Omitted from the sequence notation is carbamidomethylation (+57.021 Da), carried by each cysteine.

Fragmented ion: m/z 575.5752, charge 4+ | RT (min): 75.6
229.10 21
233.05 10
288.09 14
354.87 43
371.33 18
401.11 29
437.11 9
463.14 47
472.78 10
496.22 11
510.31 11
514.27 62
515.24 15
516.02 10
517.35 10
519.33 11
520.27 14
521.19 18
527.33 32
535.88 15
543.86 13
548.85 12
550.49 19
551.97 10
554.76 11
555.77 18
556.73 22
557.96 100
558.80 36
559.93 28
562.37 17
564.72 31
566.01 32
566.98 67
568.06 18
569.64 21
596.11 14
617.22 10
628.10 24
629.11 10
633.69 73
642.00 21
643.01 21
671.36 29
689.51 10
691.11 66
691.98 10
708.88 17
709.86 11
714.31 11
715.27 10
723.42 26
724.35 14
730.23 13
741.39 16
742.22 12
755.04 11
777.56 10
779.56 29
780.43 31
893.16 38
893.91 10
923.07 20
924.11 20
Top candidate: LATLHHDELGQETLLNLLLR - 99%
PTMs: none | Share of listed intensity explained: 26% | Backbone bonds with an ion: 5 of 19 | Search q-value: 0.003 | Residues the ladder does not order: L1-L14, L19-R20
What each peak is:
288.09	y2
401.11	y3
496.22	y4-H2O
514.27	y4
515.24	y4 M+1
557.96	b15(3+)
633.69	b17(3+)
723.42	b13(2+) or y6-H2O
741.39	y6
893.16	b16(2+)

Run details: Enzyme: trypsin. Which fragmentation method? CID. Fragment masses are of low resolution, good to about 0.5 m/z.